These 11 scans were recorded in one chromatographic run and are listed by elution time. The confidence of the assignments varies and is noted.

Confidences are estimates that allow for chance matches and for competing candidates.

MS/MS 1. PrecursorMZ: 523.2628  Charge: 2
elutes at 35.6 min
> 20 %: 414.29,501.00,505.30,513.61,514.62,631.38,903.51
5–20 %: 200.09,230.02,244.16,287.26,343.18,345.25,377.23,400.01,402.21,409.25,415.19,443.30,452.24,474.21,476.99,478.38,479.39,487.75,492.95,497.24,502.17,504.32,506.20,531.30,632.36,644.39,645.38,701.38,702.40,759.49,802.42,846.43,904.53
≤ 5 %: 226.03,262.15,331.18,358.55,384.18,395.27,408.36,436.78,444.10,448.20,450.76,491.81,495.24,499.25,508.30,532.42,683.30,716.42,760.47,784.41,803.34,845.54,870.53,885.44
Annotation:
244.16,y2
345.25,y3
474.21,y4
531.30,y5
644.39,y6
759.49,y7
846.43,y8
903.51,y9
452.24,y9++
487.75,y10++
200.09,b3
287.26,b4
402.21,b5
701.38,b8
802.42,b9
885.44,y9-H2O
384.18,b5-H2O
497.24,b6-H2O
683.30,b8-H2O
784.41,b9-H2O
514.62,precursor-H2O++
532.42,y5 13C
645.38,y6 13C
760.47,y7 13C
803.34,b9 13C
904.53,y9 13C
Matches:
1. AAGSDLGETPK [99%]
Modifications: none
Elemental formula: C43H72N12O18
Peptide ends: one end was not made by the enzyme

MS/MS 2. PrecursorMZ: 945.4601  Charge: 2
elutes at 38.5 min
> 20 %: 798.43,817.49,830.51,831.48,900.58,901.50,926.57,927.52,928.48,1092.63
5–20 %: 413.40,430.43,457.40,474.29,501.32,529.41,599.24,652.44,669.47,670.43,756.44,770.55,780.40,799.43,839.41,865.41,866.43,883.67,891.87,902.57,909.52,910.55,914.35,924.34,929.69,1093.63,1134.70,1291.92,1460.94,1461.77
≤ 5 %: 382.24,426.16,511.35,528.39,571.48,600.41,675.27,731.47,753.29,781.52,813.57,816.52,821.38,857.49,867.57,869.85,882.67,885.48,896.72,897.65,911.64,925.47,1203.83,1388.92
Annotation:
430.43,y4
756.44,y7
924.34,y9
1092.63,y11
1291.92,y13
457.40,b6
528.39,b7
599.24,b8
670.43,b9
798.43,b10
1134.70,b14
1460.94,b17
413.40,y4-NH3
652.44,b9-H2O
780.40,b10-H2O
571.48,a8
799.43,b10 13C
925.47,y9 13C
1093.63,y11 13C
1461.77,b17 13C
Matches:
1. GAAAGEAAAQPAPAPTQPDAK [50%]

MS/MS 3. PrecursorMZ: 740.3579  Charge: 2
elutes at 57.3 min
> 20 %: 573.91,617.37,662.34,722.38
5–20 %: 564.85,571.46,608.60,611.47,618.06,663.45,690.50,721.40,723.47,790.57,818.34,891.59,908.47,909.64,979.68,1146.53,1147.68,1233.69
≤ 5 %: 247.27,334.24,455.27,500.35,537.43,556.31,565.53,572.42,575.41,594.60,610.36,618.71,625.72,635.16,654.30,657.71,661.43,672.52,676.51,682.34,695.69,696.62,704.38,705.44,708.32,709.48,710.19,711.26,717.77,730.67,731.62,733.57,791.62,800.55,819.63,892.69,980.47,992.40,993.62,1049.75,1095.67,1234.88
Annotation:
662.34,y5
733.57,y6
790.57,y7
891.59,y8
992.40,y9
1146.53,y11
573.91,y11++
1233.69,y12
617.37,y12++
247.27,b2
334.24,b3
690.50,b7
818.34,b9
608.60,y12-H2O++
571.46,b6-H2O
672.52,b7-H2O
800.55,b9-H2O
663.45,y5 13C
791.62,y7 13C
892.69,y8 13C
1147.68,y11 13C
1234.88,y12 13C
Matches:
1. FVSPGTTGAPC(cam)MVR [99%]
Modifications: carbamidomethylation on C11
Elemental formula: C63H102N18O19S2
Peptide ends: one end was not made by the enzyme

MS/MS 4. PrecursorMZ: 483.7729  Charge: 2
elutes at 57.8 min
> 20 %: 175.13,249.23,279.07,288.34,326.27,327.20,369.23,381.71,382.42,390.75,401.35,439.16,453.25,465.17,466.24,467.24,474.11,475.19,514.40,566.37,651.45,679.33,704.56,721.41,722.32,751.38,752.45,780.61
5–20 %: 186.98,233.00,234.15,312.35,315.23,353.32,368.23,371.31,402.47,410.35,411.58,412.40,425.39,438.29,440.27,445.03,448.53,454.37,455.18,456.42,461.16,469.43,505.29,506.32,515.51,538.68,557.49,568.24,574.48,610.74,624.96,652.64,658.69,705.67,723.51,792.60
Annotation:
175.13,y1
288.34,y2
401.35,y3
514.40,y4
651.45,y5
326.27,y5++
780.61,y6
390.75,y6++
453.25,b4
566.37,b5
679.33,b6
475.19,precursor-H2O++
402.47,y3 13C
454.37,b4 13C
515.51,y4 13C
652.64,y5 13C
Matches:
1. GEEHLILR [99%]
Modifications: none
Elemental formula: C42H71N13O13
Peptide ends: one end was not made by the enzyme

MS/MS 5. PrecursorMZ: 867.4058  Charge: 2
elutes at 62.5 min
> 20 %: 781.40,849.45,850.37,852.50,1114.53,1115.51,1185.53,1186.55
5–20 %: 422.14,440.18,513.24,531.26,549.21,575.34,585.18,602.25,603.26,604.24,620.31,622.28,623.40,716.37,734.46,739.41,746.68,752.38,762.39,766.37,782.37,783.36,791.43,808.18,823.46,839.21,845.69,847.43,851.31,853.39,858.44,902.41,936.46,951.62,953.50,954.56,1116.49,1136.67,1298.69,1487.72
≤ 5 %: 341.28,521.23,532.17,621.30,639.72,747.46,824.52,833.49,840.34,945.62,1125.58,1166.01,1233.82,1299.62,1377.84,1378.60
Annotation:
739.41,y8
902.41,y9
1114.53,y11
1185.53,y12
1298.69,y13
549.21,b5
620.31,b6
808.18,b16++
531.26,b5-H2O
603.26,b6-NH3
521.23,a5
602.25,b6-H2O or y7
858.44,precursor-H2O++
604.24,b6-NH3 13C
621.30,b6 13C
1115.51,y11 13C
1186.55,y12 13C
1299.62,y13 13C
Matches:
1. YSNALAPDYHPAGGSLT [90%]
Modifications: none
Elemental formula: C77H112N20O26
Peptide ends: one end was not made by the enzyme

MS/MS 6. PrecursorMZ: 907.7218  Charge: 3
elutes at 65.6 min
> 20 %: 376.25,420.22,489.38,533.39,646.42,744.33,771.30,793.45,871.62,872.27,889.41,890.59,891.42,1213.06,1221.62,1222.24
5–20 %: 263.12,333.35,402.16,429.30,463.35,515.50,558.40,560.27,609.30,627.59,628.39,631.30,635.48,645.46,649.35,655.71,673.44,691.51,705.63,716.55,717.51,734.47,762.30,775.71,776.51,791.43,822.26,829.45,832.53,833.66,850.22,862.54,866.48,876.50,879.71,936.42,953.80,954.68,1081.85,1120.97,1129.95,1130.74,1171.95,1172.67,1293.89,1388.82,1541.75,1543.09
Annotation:
793.45,y7
850.22,y8
1081.85,y19++
1129.95,y20++
463.35,b4
560.27,b5
833.66,b8
771.30,b13++
1171.95,b21++
1221.62,b22++
832.53,y8-H2O
1120.97,y20-H2O++
734.47,a7
Matches:
1. YNNAPTTALYDC(cam)RPYAGGNNEVC(cam)T [90%]
Modifications: carbamidomethylation on C12 and carbamidomethylation on C23
Elemental formula: C114H169N33O41S2
Peptide ends: one end was not made by the enzyme

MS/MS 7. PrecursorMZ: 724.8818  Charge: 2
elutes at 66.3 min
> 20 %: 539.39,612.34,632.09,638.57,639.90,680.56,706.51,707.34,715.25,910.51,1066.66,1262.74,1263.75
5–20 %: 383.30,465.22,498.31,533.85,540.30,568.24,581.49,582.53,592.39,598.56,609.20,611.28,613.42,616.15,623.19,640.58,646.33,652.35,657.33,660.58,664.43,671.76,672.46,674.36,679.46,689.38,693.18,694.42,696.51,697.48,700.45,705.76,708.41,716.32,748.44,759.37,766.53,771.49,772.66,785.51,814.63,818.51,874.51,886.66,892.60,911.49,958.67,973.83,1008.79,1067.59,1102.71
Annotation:
383.30,y4
539.39,y5
638.57,y6
785.51,y7
886.66,y8
1102.71,y10
616.15,y11++
689.38,y12++
664.43,b6
910.51,b8
1066.66,b9
533.85,b9++
1262.74,b11
632.09,b11++
646.33,b6-H2O
892.60,b8-H2O
680.56,b12++ or y12-H2O++
540.30,y5 13C
911.49,b8 13C
1067.59,b9 13C
1263.75,b11 13C
Matches:
1. AFQESTFVRPVPA [99%]
Modifications: none
Elemental formula: C67H101N17O19
Peptide ends: one end was not made by the enzyme

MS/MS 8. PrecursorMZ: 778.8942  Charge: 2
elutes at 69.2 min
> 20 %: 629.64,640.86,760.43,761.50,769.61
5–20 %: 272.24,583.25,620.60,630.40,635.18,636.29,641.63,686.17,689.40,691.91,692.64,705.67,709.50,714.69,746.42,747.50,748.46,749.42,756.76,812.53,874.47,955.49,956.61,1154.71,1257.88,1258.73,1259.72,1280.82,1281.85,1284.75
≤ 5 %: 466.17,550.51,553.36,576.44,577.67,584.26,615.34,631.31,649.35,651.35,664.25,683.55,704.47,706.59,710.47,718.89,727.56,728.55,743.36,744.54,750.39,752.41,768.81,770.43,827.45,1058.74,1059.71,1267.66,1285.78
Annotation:
272.24,y2
553.36,y5
827.45,y7
955.49,y9
1280.82,y12
640.86,y12++
1284.75,b12
705.67,y13-H2O++
1154.71,b11-NH3
1267.66,b12-NH3
769.61,precursor-H2O++
956.61,y9 13C
1281.85,y12 13C
1285.78,b12 13C
Matches:
1. QFPLDGAC(cam)NPAIPR as its M+1 isotope [80%]

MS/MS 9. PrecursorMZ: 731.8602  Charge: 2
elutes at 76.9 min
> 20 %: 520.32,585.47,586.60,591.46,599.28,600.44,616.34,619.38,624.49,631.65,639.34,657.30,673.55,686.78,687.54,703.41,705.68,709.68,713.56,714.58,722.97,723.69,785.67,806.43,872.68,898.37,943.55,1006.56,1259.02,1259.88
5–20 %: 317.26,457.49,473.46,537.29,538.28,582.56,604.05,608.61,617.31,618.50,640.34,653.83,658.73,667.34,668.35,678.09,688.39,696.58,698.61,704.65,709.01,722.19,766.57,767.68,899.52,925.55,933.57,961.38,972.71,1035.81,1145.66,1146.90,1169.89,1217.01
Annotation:
520.32,y4
591.46,y5
806.43,y7
1006.56,y9
457.49,b5
657.30,b7
872.68,b9
943.55,b10
639.34,b7-H2O
925.55,b10-H2O
722.97,precursor-H2O++
640.34,b7-H2O 13C
Matches:
1. NISAASITNAPEQF [85%]
Modifications: none
Elemental formula: C63H99N17O23
Peptide ends: one end was not made by the enzyme

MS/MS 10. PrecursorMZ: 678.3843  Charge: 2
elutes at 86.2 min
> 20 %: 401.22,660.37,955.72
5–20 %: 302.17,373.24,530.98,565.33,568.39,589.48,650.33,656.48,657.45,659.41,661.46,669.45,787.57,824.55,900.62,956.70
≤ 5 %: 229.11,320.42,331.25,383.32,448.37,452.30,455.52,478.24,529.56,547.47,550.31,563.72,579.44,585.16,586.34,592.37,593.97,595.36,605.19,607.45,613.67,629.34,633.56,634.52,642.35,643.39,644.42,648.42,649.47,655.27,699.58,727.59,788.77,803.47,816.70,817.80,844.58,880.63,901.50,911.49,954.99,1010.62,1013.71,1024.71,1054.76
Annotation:
331.25,y3
656.48,y6
787.57,y7
900.62,y8
1013.71,y9
455.52,b4
568.39,b5
699.58,b6
911.49,b8
1024.71,b9
657.45,y6 13C
901.50,y8 13C
Matches:
1. IEVLLMPDLPSK as its M+1 isotope [65%]

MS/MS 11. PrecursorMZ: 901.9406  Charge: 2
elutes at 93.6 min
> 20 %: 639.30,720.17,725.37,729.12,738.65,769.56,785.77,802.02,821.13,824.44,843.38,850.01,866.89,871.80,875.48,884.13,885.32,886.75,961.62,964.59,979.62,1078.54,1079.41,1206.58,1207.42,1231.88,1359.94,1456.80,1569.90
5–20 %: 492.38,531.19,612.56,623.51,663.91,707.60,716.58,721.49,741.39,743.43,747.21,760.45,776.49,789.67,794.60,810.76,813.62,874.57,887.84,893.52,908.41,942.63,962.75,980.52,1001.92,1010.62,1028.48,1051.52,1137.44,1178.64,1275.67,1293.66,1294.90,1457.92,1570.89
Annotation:
725.37,y7
824.44,y8
821.13,b8
908.41,b9
979.62,b10
1078.54,b11
1206.58,b12
1293.66,b13
1456.80,b14
1569.90,b15
961.62,b10-H2O
1275.67,b13-H2O
962.75,b10-H2O 13C
980.52,b10 13C
1079.41,b11 13C
1207.42,b12 13C
1457.92,b14 13C
1570.89,b15 13C
Matches:
1. TPPPADELSAVQSYLAGS [90%]
Modifications: none
Elemental formula: C79H123N19O29
Peptide ends: one end was not made by the enzyme

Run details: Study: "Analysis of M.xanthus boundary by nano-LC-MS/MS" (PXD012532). Organism of origin: Myxococcus xanthus DK 1622. Sample details: strain: DK1622; material: colony cells from interaction zone; medium: CTT agar (1.5%); pairing: wild type with wild type (non-boundary); genotype: wild type. Digestion: trypsin. The spectra come from LTQ Orbitrap Velos, and fragmentation was by CID. Low-resolution MS/MS; allow 0.5 m/z on fragment masses.